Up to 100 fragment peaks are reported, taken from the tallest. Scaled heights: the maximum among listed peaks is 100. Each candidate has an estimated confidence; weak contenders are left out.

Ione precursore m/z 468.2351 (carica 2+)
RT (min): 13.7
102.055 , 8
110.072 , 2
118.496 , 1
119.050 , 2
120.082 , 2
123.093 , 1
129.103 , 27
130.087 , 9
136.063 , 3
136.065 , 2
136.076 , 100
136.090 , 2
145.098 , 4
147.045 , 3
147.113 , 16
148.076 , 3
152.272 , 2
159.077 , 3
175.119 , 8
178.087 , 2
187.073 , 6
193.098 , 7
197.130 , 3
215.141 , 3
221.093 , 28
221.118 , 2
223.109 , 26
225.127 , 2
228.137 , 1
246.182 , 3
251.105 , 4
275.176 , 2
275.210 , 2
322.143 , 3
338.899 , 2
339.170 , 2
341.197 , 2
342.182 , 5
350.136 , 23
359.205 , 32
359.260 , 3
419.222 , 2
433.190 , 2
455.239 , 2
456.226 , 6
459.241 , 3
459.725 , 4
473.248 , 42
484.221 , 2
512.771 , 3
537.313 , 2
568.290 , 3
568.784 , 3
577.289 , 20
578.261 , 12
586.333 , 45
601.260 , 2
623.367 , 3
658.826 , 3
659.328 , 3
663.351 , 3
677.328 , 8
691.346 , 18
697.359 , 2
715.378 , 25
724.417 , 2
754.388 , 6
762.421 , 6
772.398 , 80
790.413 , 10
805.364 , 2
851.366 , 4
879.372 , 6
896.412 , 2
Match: YGEINPSR, 99%
Mods: none
Molecular formula: C40H62N12O14
Error: +5.1 ppm
Explained intensity: 63%
Bond coverage: 6 of 7
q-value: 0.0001
Residues whose order the peaks leave open: P6-S7
Peak annotations: 102.055 Imm-E, 136.076 Imm-Y, 159.077 int. GE-CO, 175.119 y1, 187.073 int. GE, 193.098 a2, 221.093 b2, 228.137 int. IN, 322.143 a3, 341.197 y3-H2O, 342.182 y3-NH3, 350.136 b3, 359.205 y3, 455.239 y4-H2O, 456.226 y4-NH3, 459.725 precursor-NH3 2+, 473.248 y4, 586.333 y5, 697.359 y6-H2O, 715.378 y6, 754.388 y7-H2O, 772.398 y7

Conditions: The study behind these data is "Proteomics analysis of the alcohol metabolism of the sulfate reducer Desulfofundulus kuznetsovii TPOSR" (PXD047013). The sample analysed here came from Desulfofundulus sp. TPOSR. Recorded for this sample: strain: TPOSR (DSM 110707); genome: GCF_011393055.1; material: cells; treatment: lactate (20 mM) as electron donor; time: mid-exponential phase. Proteolysis was carried out with trypsin. Tandem mass spectra were obtained on Orbitrap Exploris 480 by means of HCD fragmentation.